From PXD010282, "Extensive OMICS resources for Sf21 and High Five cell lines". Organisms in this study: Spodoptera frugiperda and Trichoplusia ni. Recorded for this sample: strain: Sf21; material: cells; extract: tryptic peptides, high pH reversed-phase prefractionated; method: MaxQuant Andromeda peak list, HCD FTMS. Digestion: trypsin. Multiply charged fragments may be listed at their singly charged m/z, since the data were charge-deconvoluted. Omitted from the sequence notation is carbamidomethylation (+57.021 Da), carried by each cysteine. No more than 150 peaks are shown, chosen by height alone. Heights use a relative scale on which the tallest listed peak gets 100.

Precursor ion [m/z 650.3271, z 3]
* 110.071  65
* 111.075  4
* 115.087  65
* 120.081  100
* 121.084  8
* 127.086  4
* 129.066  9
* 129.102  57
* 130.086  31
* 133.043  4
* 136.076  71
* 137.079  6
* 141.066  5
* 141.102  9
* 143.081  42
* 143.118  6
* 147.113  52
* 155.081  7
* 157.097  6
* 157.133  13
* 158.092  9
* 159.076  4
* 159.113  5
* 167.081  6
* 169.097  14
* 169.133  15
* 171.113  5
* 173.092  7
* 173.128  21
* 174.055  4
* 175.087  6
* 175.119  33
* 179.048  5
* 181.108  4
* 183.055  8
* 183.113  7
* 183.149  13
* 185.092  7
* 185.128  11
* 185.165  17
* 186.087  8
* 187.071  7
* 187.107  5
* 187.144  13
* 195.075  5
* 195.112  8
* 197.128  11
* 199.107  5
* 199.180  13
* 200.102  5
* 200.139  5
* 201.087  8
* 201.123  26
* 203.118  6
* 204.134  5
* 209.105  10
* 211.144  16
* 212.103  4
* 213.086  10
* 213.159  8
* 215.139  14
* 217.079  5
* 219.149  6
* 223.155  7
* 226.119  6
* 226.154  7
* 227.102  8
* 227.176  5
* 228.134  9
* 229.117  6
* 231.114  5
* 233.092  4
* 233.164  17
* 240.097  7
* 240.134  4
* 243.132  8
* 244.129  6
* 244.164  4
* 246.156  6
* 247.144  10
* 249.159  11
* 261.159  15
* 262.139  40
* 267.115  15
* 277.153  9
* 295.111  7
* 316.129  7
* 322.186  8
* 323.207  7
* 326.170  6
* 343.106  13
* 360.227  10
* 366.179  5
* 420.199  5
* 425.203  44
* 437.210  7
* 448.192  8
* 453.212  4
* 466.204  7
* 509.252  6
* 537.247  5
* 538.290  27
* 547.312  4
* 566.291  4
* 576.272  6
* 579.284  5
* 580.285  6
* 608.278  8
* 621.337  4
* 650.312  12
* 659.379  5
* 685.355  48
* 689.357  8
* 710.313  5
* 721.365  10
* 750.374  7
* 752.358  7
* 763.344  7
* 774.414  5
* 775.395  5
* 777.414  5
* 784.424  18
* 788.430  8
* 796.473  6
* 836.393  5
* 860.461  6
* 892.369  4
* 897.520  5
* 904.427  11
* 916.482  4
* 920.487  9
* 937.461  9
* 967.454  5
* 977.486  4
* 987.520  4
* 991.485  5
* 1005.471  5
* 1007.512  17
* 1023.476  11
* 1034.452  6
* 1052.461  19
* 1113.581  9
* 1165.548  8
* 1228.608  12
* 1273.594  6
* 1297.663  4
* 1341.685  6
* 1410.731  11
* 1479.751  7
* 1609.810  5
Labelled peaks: {"147.113": "y1", "262.139": "y2", "425.203": "y3", "538.290": "y4", "685.355": "y5", "784.424": "y6", "1113.581": "y9", "201.087": "b2", "129.102": "y1-18", "130.086": "y1-17", "244.129": "y2-18", "453.212": "b8-18^2", "173.092": "a2", "322.186": "internal AHL", "360.227": "internal LVF", "466.204": "internal EQAH", "110.071": "imm(H)", "120.081": "imm(F)", "136.076": "imm(Y)", "111.075": "imm(H) iso1", "121.084": "imm(F) iso1", "137.079": "imm(Y) iso1"}
Proposed peptides:
1. AEQAHLWSELVFLYDK 0.90
PTMs: none; Chemical formula: C92H133N21O26; Matched intensity: 36%; Backbone bonds with an ion: 8 of 15; Measured neutral mass: 1947.959 Da; Specificity: one end was not made by the enzyme